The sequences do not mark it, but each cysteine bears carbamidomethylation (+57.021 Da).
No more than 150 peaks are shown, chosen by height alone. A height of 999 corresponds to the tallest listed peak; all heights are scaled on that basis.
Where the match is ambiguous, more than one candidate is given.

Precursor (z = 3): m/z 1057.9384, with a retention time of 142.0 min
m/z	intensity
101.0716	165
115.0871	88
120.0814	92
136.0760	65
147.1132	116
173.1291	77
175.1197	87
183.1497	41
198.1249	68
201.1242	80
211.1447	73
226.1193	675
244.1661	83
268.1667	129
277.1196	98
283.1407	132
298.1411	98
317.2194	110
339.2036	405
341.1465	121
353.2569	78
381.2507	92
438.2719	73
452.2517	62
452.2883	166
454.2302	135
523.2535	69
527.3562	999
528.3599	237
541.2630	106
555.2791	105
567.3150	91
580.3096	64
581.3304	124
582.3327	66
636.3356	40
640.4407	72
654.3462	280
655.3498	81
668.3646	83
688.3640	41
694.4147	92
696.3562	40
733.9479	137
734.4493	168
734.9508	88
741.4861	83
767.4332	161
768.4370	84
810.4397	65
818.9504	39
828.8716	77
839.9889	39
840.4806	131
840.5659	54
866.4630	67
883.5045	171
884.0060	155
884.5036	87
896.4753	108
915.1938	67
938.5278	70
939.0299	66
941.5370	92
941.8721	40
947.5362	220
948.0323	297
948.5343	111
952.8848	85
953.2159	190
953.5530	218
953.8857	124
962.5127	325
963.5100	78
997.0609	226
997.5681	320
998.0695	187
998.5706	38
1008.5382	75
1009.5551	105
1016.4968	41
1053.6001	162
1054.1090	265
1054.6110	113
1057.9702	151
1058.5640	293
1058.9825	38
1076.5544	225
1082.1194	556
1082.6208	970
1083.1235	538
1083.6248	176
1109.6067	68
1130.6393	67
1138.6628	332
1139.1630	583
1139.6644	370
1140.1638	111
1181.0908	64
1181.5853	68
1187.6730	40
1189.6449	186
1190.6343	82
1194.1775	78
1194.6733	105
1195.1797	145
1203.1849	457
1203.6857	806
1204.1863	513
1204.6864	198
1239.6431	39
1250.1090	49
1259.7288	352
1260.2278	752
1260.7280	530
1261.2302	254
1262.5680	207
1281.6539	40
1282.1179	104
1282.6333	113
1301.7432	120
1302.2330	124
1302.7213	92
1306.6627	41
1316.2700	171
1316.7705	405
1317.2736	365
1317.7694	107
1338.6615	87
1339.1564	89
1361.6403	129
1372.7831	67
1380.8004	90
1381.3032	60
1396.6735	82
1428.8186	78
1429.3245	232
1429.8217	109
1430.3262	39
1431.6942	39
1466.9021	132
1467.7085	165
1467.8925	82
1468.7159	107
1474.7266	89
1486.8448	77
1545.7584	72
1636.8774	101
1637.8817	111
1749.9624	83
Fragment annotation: 147.1132 (y1); 317.2194 (y3); 527.3562 (y5); 640.4407 (y6); 741.4861 (y7); 840.5659 (y8); 733.9479 (y13 2+); 839.9889 (y15 2+); 883.5045 (y16 2+); 947.5362 (y17 2+); 997.0609 (y18 2+); 1082.1194 (y20 2+); 1138.6628 (y21 2+); 1203.1849 (y22 2+); 1259.7288 (y23 2+); 1316.2700 (y24 2+); 1428.8186 (y26 2+); 952.8848 (y26 3+); 201.1242 (b2); 541.2630 (b5); 654.3462 (b6); 767.4332 (b7); 896.4753 (b8); 1009.5551 (b9); 938.5278 (y17-H2O 2+); 1194.1775 (y22-H2O 2+); 298.1411 (b3-H2O); 523.2535 (b5-H2O); 636.3356 (b6-H2O); 173.1291 (a2); 268.1667 (int(PLG)); 339.2036 (int(PQL)); 341.1465 (int(DPQ)); 381.2507 (int(IPLG)); 452.2883 (int(PQLL)); 454.2302 (int(DPQL)); 581.3304 (int(PQLLE)); 694.4147 (int(PQLLEL)); 101.0716 (immonium Q); 136.0760 (immonium Y); 528.3599 (y5 M+1); 582.3327 (int(PQLLE) M+1); 655.3498 (b6 M+1); 734.4493 (y13 2+ M+1); 734.9508 (y13 2+ M+2); 768.4370 (b7 M+1); 884.0060 (y16 2+ M+1); 884.5036 (y16 2+ M+2); 939.0299 (y17-H2O 2+ M+1); 948.0323 (y17 2+ M+1); 948.5343 (y17 2+ M+2); 953.2159 (y26 3+ M+1); 953.5530 (y26 3+ M+2); 953.8857 (y26 3+ M+3); 997.5681 (y18 2+ M+1); 998.0695 (y18 2+ M+2); 998.5706 (y18 2+ M+3); 1082.6208 (y20 2+ M+1); 1083.1235 (y20 2+ M+2); 1083.6248 (y20 2+ M+3); 1139.1630 (y21 2+ M+1); 1139.6644 (y21 2+ M+2); 1140.1638 (y21 2+ M+3); 1194.6733 (y22-H2O 2+ M+1); 1195.1797 (y22-H2O 2+ M+2); 1203.6857 (y22 2+ M+1); 1204.1863 (y22 2+ M+2); 1204.6864 (y22 2+ M+3); 1260.2278 (y23 2+ M+1); 1260.7280 (y23 2+ M+2); 1261.2302 (y23 2+ M+3); 1316.7705 (y24 2+ M+1); 1317.2736 (y24 2+ M+2); 1317.7694 (y24 2+ M+3); 1429.3245 (y26 2+ M+1); 1429.8217 (y26 2+ M+2); 1430.3262 (y26 2+ M+3)
Peptide candidates:
1) VTDPQLLELGLVQSPDGHRLYVTIPLGIK: confident
Mods: none
Molecular formula: C145H239N37O42
Matched intensity: 69%
Bonds covered: 18 of 28
From protein: BPI fold-containing family A member 1 (BPIFA1, Q9NP55)
Protein's organism: Homo sapiens
Observed mass: 3170.793 Da
Order taken from the database: V1-T2, P4-Q5, G10-L11, P15-D16, G17-Y21, P25-L26, G27-I28

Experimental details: Species sampled: Homo sapiens. The sample: material: stimulated saliva; extract: LysC and trypsin digest; method: nano-LC C18 reversed phase, Q Exactive HF, top12 DDA HCD. Proteolysis was carried out with trypsin. Acquired with HCD fragmentation.